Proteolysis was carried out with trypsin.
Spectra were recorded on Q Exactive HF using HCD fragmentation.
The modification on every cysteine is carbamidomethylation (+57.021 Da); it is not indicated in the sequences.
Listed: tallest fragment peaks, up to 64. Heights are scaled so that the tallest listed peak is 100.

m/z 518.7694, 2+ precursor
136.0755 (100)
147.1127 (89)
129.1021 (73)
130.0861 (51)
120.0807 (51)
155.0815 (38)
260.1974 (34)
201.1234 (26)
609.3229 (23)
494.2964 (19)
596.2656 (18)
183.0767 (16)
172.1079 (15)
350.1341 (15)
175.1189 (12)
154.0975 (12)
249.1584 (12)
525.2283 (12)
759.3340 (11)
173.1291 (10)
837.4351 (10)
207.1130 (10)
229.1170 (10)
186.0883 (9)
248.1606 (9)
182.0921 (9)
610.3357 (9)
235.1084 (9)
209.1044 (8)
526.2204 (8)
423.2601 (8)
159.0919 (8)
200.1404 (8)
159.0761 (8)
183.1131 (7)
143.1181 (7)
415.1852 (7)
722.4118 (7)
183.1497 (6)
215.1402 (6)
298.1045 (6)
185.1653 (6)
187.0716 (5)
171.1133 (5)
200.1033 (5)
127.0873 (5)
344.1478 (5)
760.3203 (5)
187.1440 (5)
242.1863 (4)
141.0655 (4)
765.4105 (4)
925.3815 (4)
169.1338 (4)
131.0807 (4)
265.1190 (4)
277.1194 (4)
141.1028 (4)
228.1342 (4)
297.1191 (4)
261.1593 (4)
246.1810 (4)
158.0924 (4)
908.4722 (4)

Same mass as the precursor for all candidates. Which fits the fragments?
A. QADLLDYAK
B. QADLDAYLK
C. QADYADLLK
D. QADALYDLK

The answer is B. Matches among the b and y ions: 6 for A, 9 for B, 6 for C and 6 for D.

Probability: 0.99
Labelled peaks: y1-H2O = 129.1021 | y1-NH3 = 130.0861 | immonium Y = 136.0755 | y1 = 147.1127 | int. AD-CO = 159.0761 | a2 = 172.1079 | b2-H2O = 182.0921 | b2-NH3 = 183.0767 | int. AD = 187.0716 | b2 = 200.1033 | int. DL-CO = 201.1234 | int. AY-CO = 207.1130 | int. DL = 229.1170 | int. AY = 235.1084 | y2-H2O = 242.1863 | y2 = 260.1974 | b3-H2O = 297.1191 | b3-NH3 = 298.1045 | int. DLD = 344.1478 | int. DAY = 350.1341 | int. ADLD = 415.1852 | y3 = 423.2601 | y4 = 494.2964 | b5-H2O = 525.2283 | b5-NH3 = 526.2204 | b6-H2O = 596.2656 | y5 = 609.3229 | y6 = 722.4118 | b7-H2O = 759.3340 | b7-NH3 = 760.3203 | y7 = 837.4351 | y8 = 908.4722